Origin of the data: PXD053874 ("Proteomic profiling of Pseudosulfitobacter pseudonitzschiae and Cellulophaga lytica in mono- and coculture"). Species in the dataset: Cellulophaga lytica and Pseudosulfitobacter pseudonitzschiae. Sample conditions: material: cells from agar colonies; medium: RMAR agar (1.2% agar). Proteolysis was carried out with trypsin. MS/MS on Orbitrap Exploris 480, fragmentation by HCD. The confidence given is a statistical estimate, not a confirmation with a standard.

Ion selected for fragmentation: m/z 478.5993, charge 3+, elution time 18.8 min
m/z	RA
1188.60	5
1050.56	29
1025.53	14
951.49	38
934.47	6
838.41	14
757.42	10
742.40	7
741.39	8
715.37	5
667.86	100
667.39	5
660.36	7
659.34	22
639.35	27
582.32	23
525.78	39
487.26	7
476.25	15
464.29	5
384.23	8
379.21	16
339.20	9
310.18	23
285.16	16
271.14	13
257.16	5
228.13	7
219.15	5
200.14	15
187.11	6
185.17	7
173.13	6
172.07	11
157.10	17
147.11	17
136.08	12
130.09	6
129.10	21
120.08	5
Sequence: VGNIVINREEYK
ID confidence: very strong, 99%
Modifications: none
Chemical formula: C63H104N18O20
Mass error: +6.0 ppm
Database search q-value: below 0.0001
Residues the ladder does not order: N7-E10
Explained peaks: 129.10 is a2; 130.09 is y1-NH3; 136.08 is immonium Y; 147.11 is y1; 157.10 is b2; 172.07 is internal GN; 200.14 is internal NI-CO; 228.13 is internal NI; 271.14 is b3; 285.16 is internal GNI; 310.18 is y2; 384.23 is b4; 476.25 is y7++; 525.78 is y8++; 582.32 is y9++; 639.35 is y10++; 659.34 is y11-NH3++; 667.86 is y11++; 838.41 is y6; 934.47 is y7-NH3; 951.49 is y7; 1050.56 is y8